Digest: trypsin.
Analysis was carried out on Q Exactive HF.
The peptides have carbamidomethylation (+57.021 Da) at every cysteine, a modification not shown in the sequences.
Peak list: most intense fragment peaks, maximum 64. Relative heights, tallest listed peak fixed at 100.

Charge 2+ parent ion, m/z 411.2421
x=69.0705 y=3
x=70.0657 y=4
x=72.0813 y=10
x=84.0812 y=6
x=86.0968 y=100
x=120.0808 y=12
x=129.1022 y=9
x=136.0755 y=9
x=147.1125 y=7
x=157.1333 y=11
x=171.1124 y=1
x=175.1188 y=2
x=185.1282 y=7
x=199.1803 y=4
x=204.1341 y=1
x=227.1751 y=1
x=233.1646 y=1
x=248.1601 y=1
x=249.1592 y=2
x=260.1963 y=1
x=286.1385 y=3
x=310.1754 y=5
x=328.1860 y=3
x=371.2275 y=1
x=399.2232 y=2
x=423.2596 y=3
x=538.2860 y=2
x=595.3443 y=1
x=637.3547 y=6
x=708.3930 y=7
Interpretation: LAVDYLK - very low / IAVDYLK - very low / LAVDYIK - very low
Observed mass: 820.470 Da
Assigned peaks (top candidate):
V immonium	72.08
K-NH3 immonium	84.08
L/I immonium	86.10
y1-H2O	129.10
Y immonium	136.08
y1	147.11
a2	157.13
int(AV)	171.11
b2	185.13
y2	260.20
int(AVD)	286.14
y5-H2O 2+	310.18
a4	371.23
b4	399.22
y3	423.26
y4	538.29
y5	637.35
y6	708.39